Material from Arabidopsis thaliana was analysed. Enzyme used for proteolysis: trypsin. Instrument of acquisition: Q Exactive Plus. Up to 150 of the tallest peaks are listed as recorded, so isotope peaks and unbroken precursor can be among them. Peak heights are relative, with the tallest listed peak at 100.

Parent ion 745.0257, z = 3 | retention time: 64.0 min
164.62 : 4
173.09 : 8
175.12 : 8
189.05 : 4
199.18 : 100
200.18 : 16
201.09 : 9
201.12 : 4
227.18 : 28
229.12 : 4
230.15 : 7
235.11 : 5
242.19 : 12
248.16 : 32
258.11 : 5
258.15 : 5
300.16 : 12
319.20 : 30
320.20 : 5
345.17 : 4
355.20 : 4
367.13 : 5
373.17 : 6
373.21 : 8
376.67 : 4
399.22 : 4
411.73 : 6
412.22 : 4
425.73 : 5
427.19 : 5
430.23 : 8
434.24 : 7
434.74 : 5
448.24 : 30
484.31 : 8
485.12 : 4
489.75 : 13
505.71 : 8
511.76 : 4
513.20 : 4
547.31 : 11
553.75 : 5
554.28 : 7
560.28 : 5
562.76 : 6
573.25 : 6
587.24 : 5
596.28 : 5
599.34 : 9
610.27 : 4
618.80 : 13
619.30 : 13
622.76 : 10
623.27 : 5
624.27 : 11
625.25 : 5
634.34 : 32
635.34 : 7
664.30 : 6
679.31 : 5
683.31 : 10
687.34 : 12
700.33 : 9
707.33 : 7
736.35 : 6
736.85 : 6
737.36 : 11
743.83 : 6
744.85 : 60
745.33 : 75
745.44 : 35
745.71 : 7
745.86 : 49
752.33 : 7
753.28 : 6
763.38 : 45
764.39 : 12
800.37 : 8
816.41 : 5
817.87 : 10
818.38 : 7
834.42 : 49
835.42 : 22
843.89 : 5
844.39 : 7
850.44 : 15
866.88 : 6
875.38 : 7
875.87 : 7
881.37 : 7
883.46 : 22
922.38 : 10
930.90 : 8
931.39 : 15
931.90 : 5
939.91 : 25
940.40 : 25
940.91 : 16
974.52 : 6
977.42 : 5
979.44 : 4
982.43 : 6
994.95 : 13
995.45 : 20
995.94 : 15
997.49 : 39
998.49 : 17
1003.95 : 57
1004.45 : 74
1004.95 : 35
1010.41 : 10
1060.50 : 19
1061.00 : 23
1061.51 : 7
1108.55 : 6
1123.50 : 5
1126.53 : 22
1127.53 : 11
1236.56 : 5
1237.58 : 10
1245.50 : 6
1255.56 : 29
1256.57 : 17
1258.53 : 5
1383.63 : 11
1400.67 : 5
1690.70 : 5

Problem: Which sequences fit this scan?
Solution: ILKEDNHQEEYAESVEATK (prob. 99%)

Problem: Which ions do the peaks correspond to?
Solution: y2 +TK 248.16; y3 +A 319.20; y4 +E 448.24; y5 +V 547.31; y6 +S 634.34; y7 +E 763.38; y8 +A 834.42; y9 +Y 997.49; y10 +E 1126.53; y11 +E 1255.56; y12 +Q 1383.63; y14²⁺ +NH 817.87; y15²⁺ +D 875.38; y16²⁺ +E 939.91; y17²⁺ +K 1003.95; y18²⁺ +L 1060.50; y18³⁺ 707.33; b2 +IL 227.18; b4 +KE 484.31; b5 +D 599.34; b7 +NH 850.44; b7²⁺ 425.73; b8²⁺ +Q 489.75; b9²⁺ +E 554.28; b10²⁺ +E 618.80; b11²⁺ +Y 700.33; b13²⁺ +AE 800.37; b14²⁺ +S 843.89; y2-H2O 230.15; y4-H2O 430.23; y8-H2O 816.41; y11-H2O 1237.58; y12-H2O²⁺ 683.31; y13-NH3²⁺ 752.33; y15-NH3²⁺ 866.88; y16-H2O²⁺ 930.90; y16-NH3²⁺ 931.39; y17-H2O²⁺ 994.95; y17-NH3²⁺ 995.45; a2 199.18; internal AT 173.09; internal AE 201.09; internal VE-CO 201.12; internal VE 229.12; internal YA 235.11; internal LK 242.19; internal QE 258.11; internal KE 258.15; internal VEA 300.16; internal DNH 367.13; a2 M+1 200.18; y3 M+1 320.20; b10²⁺ M+1 619.30; y6 M+1 635.34; y7 M+1 764.39; y14²⁺ M+1 818.38; y8 M+1 835.42; b14²⁺ M+1 844.39; y16-NH3²⁺ M+1 931.90; y17-NH3²⁺ M+1 995.94; y9 M+1 998.49; y17²⁺ M+1 1004.45; y17²⁺ M+2 1004.95; y18²⁺ M+1 1061.00; y18²⁺ M+2 1061.51; y10 M+1 1127.53; y11 M+1 1256.57